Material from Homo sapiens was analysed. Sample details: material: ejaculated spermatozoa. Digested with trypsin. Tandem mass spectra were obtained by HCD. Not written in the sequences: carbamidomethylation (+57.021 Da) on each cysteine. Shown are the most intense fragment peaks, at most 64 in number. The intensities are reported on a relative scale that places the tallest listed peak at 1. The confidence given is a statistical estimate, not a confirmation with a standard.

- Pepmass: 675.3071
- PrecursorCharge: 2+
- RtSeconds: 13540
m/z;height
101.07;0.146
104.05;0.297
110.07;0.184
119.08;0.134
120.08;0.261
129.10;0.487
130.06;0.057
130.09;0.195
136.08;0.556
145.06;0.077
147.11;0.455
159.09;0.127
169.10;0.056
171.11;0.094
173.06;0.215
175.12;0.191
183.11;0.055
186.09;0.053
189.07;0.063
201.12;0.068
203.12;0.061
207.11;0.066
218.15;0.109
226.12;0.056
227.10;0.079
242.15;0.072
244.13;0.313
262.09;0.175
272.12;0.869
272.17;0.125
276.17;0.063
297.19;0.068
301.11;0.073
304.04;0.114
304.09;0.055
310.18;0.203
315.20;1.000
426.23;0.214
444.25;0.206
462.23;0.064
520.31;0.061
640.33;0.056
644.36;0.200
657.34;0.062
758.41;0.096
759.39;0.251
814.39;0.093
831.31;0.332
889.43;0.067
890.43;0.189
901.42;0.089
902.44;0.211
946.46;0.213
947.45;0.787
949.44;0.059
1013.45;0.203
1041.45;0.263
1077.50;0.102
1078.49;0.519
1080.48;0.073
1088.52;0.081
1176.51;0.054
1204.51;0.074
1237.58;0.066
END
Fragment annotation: 104.05 immonium M | 129.10 y1-H2O | 130.09 y1-NH3 | 145.06 a2 | 147.11 y1 | 169.10 internal PA | 173.06 b2 | 189.07 internal MG | 201.12 y2-NH3 | 218.15 y2 | 227.10 internal EP | 244.13 a3 | 272.12 b3 | 297.19 y3-H2O | 304.09 internal GMN(+0.98) | 315.20 y3 | 426.23 y4-H2O | 444.25 y4 | 644.36 y6 | 759.39 y7 | 890.43 y8 | 947.45 y9 | 1078.49 y10
Ranking:
1. DGVMGMN(+0.98)SIEPAK, very high
Modified residues: deamidation on N7; Share of listed intensity explained: 57%; Protein's organism: Homo sapiens; Neutral mass: 1348.600 Da